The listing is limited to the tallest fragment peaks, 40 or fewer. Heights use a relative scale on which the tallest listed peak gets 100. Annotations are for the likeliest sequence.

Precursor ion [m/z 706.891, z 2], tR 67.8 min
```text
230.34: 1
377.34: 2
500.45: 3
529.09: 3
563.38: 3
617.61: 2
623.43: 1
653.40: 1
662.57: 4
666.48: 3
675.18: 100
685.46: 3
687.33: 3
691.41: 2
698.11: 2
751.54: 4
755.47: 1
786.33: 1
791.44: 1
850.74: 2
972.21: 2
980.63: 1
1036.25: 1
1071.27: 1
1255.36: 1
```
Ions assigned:
377.34: b1
662.57: b3
691.41: a4
698.11: precursor-H2O²⁺
751.54: y5
980.63: b6
Peptide matches:
1) [TMT6plex]-FWVGNM[Oxidation]GK[TMT6plex] (very likely)
Modifications: a TMT 6/10/11-plex tag on the N-terminus, oxidation on M6 and a TMT 6/10/11-plex tag on K8
Molecular formula: C60[13C]8H103N13[15N]2O15S
Theoretical neutral mass: 1411.7688 Da
Share of listed intensity explained: 10%
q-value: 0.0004
Protein match: Peroxisomal acyl-coenzyme A oxidase 3 (ACOX3, O15254)
Protein's organism: Homo sapiens

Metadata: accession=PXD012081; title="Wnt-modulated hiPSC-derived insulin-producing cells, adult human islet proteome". organism=Homo sapiens. Recorded for this sample: run type: fraction series; material: hiPSC-derived pancreatic endocrine cells and adult pancreatic islets (mixed in TMT pool); extract: basic pH reversed-phase peptide fraction. Peptides were produced with trypsin as the protease. MS instrument: Orbitrap Fusion | fragmentation: CID. Fragment masses are of low resolution, good to about 0.5 m/z.